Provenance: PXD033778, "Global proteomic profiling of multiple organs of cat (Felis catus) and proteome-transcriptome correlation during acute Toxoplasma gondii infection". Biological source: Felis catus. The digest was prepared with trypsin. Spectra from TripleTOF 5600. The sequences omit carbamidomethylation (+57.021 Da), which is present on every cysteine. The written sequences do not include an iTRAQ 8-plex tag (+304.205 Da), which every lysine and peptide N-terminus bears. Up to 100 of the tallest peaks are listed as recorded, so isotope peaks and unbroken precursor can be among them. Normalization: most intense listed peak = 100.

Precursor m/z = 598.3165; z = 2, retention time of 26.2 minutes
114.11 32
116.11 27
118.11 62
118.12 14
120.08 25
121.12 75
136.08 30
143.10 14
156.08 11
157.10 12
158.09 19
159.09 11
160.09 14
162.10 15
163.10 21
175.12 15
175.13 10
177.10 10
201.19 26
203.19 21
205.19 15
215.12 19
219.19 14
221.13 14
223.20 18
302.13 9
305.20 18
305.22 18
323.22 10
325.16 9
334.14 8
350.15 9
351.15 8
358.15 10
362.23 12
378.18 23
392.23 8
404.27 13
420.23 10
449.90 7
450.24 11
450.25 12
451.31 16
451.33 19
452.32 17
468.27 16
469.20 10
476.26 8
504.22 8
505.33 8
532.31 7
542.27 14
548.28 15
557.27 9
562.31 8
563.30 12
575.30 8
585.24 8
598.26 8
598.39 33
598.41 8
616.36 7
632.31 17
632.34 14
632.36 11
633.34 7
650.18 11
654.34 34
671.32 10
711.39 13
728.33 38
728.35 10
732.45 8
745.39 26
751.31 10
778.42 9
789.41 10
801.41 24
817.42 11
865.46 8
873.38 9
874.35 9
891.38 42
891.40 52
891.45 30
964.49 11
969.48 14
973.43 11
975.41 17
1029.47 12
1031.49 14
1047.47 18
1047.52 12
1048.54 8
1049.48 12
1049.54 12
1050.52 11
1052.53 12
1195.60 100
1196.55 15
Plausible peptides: {"YGEFYGR": "fairly confident"}
Monoisotopic mass: 1194.5976 Da; Precursor error: +17.4 ppm
Fragment ions: {"114.11": "reporter", "116.11": "reporter", "118.11": "reporter", "118.12": "reporter", "121.12": "reporter", "136.08": "imm Y", "175.12": "y1", "215.12": "y2-NH3", "378.18": "y3-NH3", "468.27": "b1", "542.27": "y4", "654.34": "b3", "671.32": "y5", "728.33": "y6", "801.41": "b4", "1195.60": "p"}